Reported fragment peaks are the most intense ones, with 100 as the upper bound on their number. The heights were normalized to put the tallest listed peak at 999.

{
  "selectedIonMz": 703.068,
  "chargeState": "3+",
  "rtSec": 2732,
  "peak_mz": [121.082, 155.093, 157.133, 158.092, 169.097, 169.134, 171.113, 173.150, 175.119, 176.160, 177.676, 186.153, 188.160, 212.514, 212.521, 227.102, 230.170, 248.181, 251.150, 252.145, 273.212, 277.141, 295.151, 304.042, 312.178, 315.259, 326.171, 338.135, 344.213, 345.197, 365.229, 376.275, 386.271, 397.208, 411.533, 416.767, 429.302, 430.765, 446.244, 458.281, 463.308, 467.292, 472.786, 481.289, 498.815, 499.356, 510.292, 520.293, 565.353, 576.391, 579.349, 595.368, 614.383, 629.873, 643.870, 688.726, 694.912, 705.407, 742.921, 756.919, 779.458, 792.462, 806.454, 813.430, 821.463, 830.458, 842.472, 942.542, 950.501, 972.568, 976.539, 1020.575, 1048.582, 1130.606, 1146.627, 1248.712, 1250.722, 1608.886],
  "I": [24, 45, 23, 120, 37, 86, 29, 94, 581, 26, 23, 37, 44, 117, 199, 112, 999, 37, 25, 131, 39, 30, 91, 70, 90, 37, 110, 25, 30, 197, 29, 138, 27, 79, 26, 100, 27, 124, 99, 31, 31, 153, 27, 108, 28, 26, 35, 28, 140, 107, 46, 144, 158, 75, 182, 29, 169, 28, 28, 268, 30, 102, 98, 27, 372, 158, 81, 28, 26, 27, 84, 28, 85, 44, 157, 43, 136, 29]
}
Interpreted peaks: 230.170 [tag ion], 175.119 [y1], 821.463 [y7], 756.919 [b10^2], 345.197 [b1], 643.870 [b8^2], 1146.627 [y10], 595.368 [y5], 430.765 [b4^2], 158.092 [y1-NH3], 326.171 [internal PVE], 481.289 [b5^2], 446.244 [b2], 806.454 [b11^2], 295.151 [y2-NH3], 312.178 [y2], 397.208 [internal PEVA], 579.349 [b7^2], 510.292 [internal PEVAI], 950.501 [y8]
Candidate: (+229.16)-DTGK(+229.16)TPVEPEVAIHR (99%)
Formula: C87[13C]8H157N23[15N]2O28
Theoretical neutral mass: 2106.1839 Da
Matched intensity: 52%
Precursor neutral mass: 2106.182 Da
Residues whose order the peaks leave open: G3-K4, P6-V7, P9-E10, A12-I13

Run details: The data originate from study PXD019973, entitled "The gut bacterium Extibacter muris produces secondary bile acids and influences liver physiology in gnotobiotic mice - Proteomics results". The sample was taken from Mus musculus. The sample: material: liver. Protease used: trypsin. The peptides were measured on Q Exactive HF.